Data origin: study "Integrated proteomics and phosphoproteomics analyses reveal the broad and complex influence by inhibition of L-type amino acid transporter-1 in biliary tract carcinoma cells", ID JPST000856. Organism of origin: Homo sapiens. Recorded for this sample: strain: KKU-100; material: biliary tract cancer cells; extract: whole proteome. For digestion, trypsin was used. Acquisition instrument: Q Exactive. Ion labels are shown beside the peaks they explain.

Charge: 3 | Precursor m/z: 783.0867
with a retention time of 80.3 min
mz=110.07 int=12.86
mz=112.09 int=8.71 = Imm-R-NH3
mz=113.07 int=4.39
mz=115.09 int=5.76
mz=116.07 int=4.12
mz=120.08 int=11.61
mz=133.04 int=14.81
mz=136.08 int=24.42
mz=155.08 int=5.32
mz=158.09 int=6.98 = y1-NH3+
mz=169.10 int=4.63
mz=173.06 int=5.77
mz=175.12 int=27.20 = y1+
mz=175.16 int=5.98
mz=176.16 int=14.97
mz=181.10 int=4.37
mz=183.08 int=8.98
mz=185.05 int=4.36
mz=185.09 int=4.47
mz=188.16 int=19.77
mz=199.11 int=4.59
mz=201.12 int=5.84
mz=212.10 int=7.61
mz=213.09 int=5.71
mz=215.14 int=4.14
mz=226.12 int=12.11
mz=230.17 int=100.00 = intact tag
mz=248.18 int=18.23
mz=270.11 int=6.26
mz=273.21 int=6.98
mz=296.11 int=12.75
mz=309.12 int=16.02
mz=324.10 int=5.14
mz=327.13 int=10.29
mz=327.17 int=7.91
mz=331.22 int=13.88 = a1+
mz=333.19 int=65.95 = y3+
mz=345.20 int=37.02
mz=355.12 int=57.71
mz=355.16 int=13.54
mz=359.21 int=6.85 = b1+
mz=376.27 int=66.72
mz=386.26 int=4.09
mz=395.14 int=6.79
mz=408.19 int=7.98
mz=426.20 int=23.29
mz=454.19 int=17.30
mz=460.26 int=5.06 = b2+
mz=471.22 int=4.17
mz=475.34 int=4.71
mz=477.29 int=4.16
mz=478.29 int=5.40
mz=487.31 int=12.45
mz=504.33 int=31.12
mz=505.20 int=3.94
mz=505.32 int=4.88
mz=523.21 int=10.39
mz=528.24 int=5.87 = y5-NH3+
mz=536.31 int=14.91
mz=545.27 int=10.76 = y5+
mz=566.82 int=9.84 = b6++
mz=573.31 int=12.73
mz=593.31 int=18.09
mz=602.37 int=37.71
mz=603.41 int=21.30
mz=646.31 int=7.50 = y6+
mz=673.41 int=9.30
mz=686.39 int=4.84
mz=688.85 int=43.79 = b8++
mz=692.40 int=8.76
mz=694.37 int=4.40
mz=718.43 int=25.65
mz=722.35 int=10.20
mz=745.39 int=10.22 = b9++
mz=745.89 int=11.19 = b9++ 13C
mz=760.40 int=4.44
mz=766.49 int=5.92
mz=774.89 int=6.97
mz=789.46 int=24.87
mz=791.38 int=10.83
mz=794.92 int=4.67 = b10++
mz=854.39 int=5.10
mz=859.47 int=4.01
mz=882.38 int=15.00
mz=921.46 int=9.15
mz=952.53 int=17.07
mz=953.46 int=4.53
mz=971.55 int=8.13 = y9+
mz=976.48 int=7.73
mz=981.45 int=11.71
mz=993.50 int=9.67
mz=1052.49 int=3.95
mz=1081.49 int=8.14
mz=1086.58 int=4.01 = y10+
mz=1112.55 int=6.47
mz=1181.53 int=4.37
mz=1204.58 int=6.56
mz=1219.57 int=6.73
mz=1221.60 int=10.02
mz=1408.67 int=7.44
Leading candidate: [+229.1629]-ETK[+229.1629]AEDEDIVLTPDGTR
Probability correct: 0.99
PTMs: a TMT 6/10/11-plex tag on the N-terminus and a TMT 6/10/11-plex tag on K3
Calculated monoisotopic mass: 2346.2320 Da
Explained intensity: 27%
Bonds covered: 11 of 16
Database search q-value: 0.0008
Taxon: Homo sapiens
Stretches of unproven order: K3-D6, P13-D14, G15-T16